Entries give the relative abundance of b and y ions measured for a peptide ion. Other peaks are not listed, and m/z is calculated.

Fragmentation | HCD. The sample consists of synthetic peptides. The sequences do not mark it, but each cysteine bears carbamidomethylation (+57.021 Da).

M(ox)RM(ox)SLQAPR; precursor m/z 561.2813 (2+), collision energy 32
175.119 = 75 = y1
272.172 = 100 = y2
584.352 = 50 = y5
671.383 = 75 = y6
779.354 = 25 = b6
818.419 = 50 = y7
850.391 = 50 = b7

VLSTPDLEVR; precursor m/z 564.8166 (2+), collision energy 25
175.119 = 1 = y1
213.160 = 44 = b2
274.187 = 3 = y2
300.192 = 6 = b3
364.701 = 13 = y6(2+)
401.239 = 3 = b4
403.230 = 1 = y3
415.224 = 5 = y7(2+)
458.740 = 1 = y8(2+)
515.282 = 3 = y9(2+)
516.314 = 4 = y4
631.341 = 2 = y5
728.394 = 55 = y6
829.441 = 12 = y7
916.473 = 100 = y8
1029.557 = 5 = y9

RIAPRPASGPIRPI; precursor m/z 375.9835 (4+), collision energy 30
132.102 = 4 = y1
229.155 = 11 = y2
270.192 = 10 = b2
297.695 = 8 = b5(2+)
298.200 = 26 = y5(2+)
341.230 = 4 = b3
381.740 = 14 = b7(2+)
385.256 = 35 = y3
424.926 = 2 = b12(3+)
425.256 = 16 = b8(2+)
453.767 = 100 = b9(2+)
454.272 = 44 = y9(2+)
457.277 = 1 = b13(3+)
498.340 = 52 = y4
502.293 = 2 = b10(2+)
558.835 = 1 = b11(2+)
595.393 = 14 = y5
652.414 = 3 = y6

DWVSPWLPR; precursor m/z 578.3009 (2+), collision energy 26
272.172 = 14 = y2
302.114 = 89 = b2
334.698 = 11 = y5(2+)
378.214 = 4 = y6(2+)
385.256 = 4 = y3
401.182 = 21 = b3
488.214 = 11 = b4
571.335 = 4 = y4
668.388 = 62 = y5
755.420 = 100 = y6
854.488 = 68 = y7
884.430 = 1 = b7

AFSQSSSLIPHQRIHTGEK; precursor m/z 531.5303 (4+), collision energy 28
147.113 = 7 = y1
219.113 = 23 = b2
306.145 = 3 = b3
333.177 = 3 = y3
401.551 = 11 = y10(3+)
434.225 = 5 = y4
439.246 = 3 = y11(3+)
484.767 = 2 = y8(2+)
505.951 = 3 = y13(3+)
534.962 = 4 = y14(3+)
553.297 = 6 = y9(2+)
563.973 = 10 = y15(3+)
571.283 = 3 = y5
601.823 = 100 = y10(2+)
606.659 = 3 = y16(3+)
635.669 = 11 = y17(3+)
658.365 = 15 = y11(2+)
659.669 = 1 = b18(3+)
684.367 = 2 = y6
684.692 = 1 = y18(3+)
714.907 = 11 = y12(2+)
758.423 = 16 = y13(2+)
801.939 = 20 = y14(2+)
808.384 = 1 = b8
845.455 = 59 = y15(2+)
968.527 = 1 = y8
1202.639 = 4 = y10

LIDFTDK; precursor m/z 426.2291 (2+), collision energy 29
147.113 = 11 = y1
227.175 = 11 = b2
262.140 = 24 = y2
342.202 = 3 = b3
363.187 = 28 = y3
510.256 = 25 = y4
625.283 = 100 = y5
738.367 = 34 = y6

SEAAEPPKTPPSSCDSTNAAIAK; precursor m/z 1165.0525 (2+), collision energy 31
147.113 = 5 = y1
217.082 = 8 = b2
218.150 = 15 = y2
288.119 = 24 = b3
331.234 = 12 = y3
359.156 = 17 = b4
402.271 = 9 = y4
473.308 = 4 = y5
488.199 = 15 = b5
585.251 = 4 = b6
688.399 = 2 = y7
709.833 = 6 = y14(2+)
775.431 = 11 = y8
821.357 = 2 = b16(2+)
824.404 = 2 = y16(2+)
872.930 = 5 = y17(2+)
911.447 = 36 = b9
921.457 = 100 = y18(2+)
928.902 = 2 = b18(2+)
964.421 = 11 = b19(2+)
999.939 = 6 = b20(2+)
1057.015 = 4 = y21(2+)
1137.521 = 2 = y11
1321.605 = 6 = y13
1418.658 = 58 = y14
1519.706 = 8 = y15
1554.674 = 4 = b15
1744.853 = 5 = y17
1998.871 = 3 = b20

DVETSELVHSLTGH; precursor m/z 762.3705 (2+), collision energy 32
156.077 = 89 = y1
213.098 = 44 = y2
215.103 = 98 = b2
314.146 = 38 = y3
344.145 = 52 = b3
375.698 = 2 = y7(2+)
427.230 = 15 = y4
432.240 = 4 = y8(2+)
445.193 = 25 = b4
496.762 = 5 = y9(2+)
514.262 = 57 = y5
532.225 = 3 = b5
540.278 = 18 = y10(2+)
590.801 = 36 = y11(2+)
651.321 = 100 = y6
655.323 = 44 = y12(2+)
661.268 = 10 = b6
704.857 = 8 = y13(2+)
750.389 = 50 = y7
774.352 = 14 = b7
863.473 = 33 = y8
873.420 = 5 = b8
992.516 = 22 = y9
1010.479 = 9 = b9
1079.548 = 51 = y10
1097.511 = 8 = b10
1180.596 = 37 = y11
1210.595 = 3 = b11
1309.638 = 12 = y12
1311.643 = 3 = b12
1368.664 = 3 = b13